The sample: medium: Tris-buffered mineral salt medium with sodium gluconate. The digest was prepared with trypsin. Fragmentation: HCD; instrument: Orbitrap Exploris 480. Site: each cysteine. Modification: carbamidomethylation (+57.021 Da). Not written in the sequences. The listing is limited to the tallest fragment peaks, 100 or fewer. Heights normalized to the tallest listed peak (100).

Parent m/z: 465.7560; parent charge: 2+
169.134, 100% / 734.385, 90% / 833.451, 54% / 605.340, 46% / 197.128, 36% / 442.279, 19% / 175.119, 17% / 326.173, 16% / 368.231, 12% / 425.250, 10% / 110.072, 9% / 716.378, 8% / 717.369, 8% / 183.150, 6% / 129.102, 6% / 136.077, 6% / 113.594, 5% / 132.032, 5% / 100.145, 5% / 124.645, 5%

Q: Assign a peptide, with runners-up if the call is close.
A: PVEYGPIR
Estimated confidence: 0.99
Runners-up: none close

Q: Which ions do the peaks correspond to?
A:
  136.077 immonium Y
  169.134 a2
  175.119 y1
  197.128 b2
  326.173 b3
  368.231 y3-17
  425.250 y4-17
  442.279 y4
  605.340 y5
  716.378 y6-18
  734.385 y6
  833.451 y7

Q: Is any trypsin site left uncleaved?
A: Zero.

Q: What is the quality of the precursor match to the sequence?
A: Referenced to the computed m/z of 465.7558, the error is +0.4 ppm.

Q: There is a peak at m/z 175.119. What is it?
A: You are looking at y1 at m/z 175.119, which corresponds to the last residue (R), charge 1+.